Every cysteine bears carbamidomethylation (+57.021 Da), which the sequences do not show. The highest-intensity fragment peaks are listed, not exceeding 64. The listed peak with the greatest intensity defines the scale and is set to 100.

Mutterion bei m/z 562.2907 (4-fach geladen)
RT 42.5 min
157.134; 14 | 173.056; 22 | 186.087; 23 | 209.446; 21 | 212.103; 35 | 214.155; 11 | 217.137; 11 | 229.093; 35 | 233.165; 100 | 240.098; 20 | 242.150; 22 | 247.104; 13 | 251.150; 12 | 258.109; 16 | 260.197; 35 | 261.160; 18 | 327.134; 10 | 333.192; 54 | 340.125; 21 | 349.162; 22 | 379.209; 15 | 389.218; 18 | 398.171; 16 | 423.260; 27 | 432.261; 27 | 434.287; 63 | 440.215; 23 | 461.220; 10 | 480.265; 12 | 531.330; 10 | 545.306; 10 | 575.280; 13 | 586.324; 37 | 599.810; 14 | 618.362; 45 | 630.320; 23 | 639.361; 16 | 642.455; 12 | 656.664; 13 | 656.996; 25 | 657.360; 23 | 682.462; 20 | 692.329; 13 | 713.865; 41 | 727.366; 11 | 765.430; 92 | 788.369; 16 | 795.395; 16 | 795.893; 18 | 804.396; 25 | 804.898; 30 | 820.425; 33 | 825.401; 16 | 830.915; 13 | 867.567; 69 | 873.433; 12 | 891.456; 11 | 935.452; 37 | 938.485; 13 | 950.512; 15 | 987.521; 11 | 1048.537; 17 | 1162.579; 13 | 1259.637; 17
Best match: FIQLHPNHPNIDYAYYLK, probability 99%
Modifications: none; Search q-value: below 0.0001; Protein: Outer membrane protein assembly factor BamD (bamD, Q0KBQ3); Protein positions: 108-125; Species: Cupriavidus necator
What each peak is:
a2: 233.165
b12++: 713.865
y4: 586.324
y7: 935.452
y2: 260.197
y6: 820.425
y13++ iso1: 804.898
y3: 423.260
y13++: 804.396
int YYL: 440.215
y10++: 630.320
y5: 657.360
int HPN: 349.162
b13++ iso1: 795.893
b2: 261.160
b3: 389.218
y10: 1259.637
y8: 1048.537
b5: 639.361
b13++: 795.395
int YAY: 398.171
int QLH: 379.209
b10++: 599.810
y9: 1162.579
b14++: 830.915
b8: 987.521
Probably mixed in: GDGQFSVVWK [z=2] - b2 173.056, y2 333.192, y3 432.261, y4 531.330, y5 618.362, y6 765.430, y8 950.512

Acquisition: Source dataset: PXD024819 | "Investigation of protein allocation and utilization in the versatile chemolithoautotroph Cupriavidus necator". The sample was sourced from Cupriavidus necator H16. Sample details: strain: H16 (DSM 428); genome: GCA_000009285.2; material: whole cells; setting: chemostat steady state; medium: minimal medium, ammonium limitation (fructose carbon source); dilution rate: 0.25 per hour. For digestion, trypsin was used. The measurements used Q Exactive HF as the mass spectrometer and HCD for fragmentation.